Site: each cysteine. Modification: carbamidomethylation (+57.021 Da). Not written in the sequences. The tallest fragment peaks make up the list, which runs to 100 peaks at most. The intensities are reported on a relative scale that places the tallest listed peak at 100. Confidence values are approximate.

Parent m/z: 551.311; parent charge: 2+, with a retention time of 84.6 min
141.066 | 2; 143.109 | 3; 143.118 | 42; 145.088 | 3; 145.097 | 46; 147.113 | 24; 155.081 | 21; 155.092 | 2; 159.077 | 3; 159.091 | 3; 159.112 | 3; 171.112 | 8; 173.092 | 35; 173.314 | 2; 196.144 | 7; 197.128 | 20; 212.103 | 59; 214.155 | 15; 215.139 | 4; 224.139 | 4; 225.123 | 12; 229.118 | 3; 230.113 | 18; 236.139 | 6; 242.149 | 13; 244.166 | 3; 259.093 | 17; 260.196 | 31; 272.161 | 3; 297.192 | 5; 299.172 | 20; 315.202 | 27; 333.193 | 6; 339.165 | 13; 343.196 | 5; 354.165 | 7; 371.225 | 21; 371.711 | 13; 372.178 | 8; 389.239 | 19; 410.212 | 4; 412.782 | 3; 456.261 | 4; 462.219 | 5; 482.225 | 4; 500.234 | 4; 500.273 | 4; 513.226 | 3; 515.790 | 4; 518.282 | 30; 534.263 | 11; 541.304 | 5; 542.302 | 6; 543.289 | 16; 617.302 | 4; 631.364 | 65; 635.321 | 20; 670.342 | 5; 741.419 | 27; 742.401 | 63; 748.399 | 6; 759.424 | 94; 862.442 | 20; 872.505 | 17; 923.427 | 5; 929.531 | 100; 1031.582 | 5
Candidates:
1. ATGIQLEELK - 99%
Modifications: none
Formula: C48H84N12O17
Intensity explained: 79%
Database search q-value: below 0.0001
Species: Bdellovibrio bacteriovorus
Peak identities: 929.531: y8, 759.424: y6, 631.364: y5, 742.401: y6-NH3, 212.103: b3-H2O, 145.097: a2, 143.118: internal GI-CO, 173.092: b2, 260.196: y2, 518.282: y4, 315.202: a4, 741.419: y6-H2O, 147.113: y1, 155.081: b2-H2O, 371.225: y3-H2O, 299.172: internal GIQ, 389.239: y3, 230.113: b3, 259.093: internal EE, 872.505: y7, 214.155: internal IQ-CO, 242.149: internal IQ, 171.112: internal GI, 372.178: internal LEE, 354.165: internal LEE-H2O, 542.302: precursor-H2O++, 343.196: b4, 500.234: internal QLEE, 456.261: y8-H2O++, 515.790: y9++, 500.273: y4-H2O, 159.077: internal TG, 272.161: internal TGI, 141.066: internal TG-H2O

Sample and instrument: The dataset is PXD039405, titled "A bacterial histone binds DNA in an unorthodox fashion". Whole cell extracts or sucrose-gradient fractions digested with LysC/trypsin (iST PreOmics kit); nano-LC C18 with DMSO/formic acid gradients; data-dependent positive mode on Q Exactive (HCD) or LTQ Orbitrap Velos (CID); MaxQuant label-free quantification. Experimental condition: organism: Bdellovibrio bacteriovorus; material: cells; extract: whole cell extract; method: Q Exactive, HCD, 120 min gradient. The protein sample was treated with trypsin for digestion. Fragmented using HCD.